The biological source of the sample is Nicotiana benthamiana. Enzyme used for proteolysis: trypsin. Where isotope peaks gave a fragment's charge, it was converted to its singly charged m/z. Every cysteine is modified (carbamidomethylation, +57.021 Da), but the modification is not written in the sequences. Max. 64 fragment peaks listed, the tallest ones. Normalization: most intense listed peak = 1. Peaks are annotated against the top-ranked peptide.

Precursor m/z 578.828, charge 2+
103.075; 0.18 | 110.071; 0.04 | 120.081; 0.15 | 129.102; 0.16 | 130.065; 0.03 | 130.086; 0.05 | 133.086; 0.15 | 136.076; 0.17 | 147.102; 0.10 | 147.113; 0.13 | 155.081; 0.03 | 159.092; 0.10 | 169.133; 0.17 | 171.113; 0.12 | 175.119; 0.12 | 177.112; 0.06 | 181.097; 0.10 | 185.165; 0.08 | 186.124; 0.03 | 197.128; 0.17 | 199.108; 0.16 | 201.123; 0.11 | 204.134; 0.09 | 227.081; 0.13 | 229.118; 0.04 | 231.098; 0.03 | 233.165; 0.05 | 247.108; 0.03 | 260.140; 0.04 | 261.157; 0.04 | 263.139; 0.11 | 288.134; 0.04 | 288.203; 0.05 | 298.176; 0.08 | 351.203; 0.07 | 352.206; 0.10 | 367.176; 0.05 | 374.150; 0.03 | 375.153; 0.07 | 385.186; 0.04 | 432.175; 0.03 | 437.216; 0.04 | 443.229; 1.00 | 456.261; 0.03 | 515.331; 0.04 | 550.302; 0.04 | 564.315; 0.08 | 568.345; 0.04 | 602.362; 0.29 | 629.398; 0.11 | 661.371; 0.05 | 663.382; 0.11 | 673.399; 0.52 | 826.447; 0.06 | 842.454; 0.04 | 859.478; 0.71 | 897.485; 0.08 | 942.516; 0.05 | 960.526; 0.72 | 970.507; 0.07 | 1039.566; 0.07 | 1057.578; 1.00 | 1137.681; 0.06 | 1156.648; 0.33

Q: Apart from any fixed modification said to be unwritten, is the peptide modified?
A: No reportable modification.

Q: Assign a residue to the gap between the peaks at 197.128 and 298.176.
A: The spacing comes out at 101.048. That corresponds to threonine (T), residue mass 101.048.

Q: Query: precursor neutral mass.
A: Multiplying (m/z − 1.00728) by 2 gives a neutral mass of 1155.641 Da.

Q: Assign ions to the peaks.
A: 159.092 -> imm W; 169.133 -> a(2); 171.113 -> internal PT-CO; 175.119 -> y(1); 181.097 -> internal PT-H2O; 197.128 -> b(2); 199.108 -> internal PT; 260.140 -> internal TW-CO; 288.134 -> internal TW; 288.203 -> y(2); 298.176 -> b(3); 367.176 -> internal PTW-H2O; 385.186 -> internal PTW; 515.331 -> y(4); 602.362 -> y(5); 673.399 -> y(6); 842.454 -> y(7)-NH3; 859.478 -> y(7); 942.516 -> y(8)-H2O; 960.526 -> y(8); 1039.566 -> y(9)-H2O; 1057.578 -> y(9); 1156.648 -> precursor

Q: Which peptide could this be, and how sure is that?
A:
- VPTWASQVLR (confident)

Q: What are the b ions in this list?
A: b2 and b3.

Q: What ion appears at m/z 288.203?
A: m/z 288.203 = y(2); the last 2 residues (LR), charge 1+.